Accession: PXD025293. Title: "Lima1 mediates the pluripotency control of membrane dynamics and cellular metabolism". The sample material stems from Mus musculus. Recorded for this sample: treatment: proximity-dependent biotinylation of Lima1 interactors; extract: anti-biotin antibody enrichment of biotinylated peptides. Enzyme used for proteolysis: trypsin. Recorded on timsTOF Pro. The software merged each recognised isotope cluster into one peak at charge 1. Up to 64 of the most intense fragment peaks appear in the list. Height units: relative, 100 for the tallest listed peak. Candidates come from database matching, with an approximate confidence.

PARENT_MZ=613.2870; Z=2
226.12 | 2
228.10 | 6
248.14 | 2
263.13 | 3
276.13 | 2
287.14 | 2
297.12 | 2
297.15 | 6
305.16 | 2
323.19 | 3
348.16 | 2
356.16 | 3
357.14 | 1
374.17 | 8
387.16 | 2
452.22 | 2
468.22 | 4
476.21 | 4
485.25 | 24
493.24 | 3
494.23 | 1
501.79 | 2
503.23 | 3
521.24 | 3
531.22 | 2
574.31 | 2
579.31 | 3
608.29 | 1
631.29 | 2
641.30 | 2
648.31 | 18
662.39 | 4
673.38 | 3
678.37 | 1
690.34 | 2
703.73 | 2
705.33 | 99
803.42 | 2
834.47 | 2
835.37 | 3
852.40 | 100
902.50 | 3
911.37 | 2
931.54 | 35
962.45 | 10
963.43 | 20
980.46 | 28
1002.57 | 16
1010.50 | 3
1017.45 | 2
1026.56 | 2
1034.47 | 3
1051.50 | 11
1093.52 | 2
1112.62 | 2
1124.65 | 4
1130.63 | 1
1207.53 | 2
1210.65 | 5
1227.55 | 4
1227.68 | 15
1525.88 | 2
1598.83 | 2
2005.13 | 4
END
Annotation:
852.40 y6
705.33 y5
980.46 y7
485.25 y3
963.43 y7-17
648.31 y4
1051.50 y8
374.17 b4
228.10 b3-18
468.22 y3-17
521.24 b5
493.24 a5
1034.47 y8-17
503.23 b5-18
356.16 b4-18
835.37 y6-17
531.22 int FGYY
631.29 y4-17
248.14 int QF-28
276.13 int QF
287.14 int SAQ
305.16 y2-17
357.14 b4-17
Ranked matches: {"SSAQFGYYFR": "confident, 99%"}
PTMs: none; Molecular formula: C58H76N14O16; Calculated monoisotopic mass: 1224.5564 Da; Precursor error: +2.5 ppm; Protein match: DNA mismatch repair protein Msh2 (Msh2, P43247); Protein positions: 515-524; Organism: Mus musculus; Termini: one end was not made by the enzyme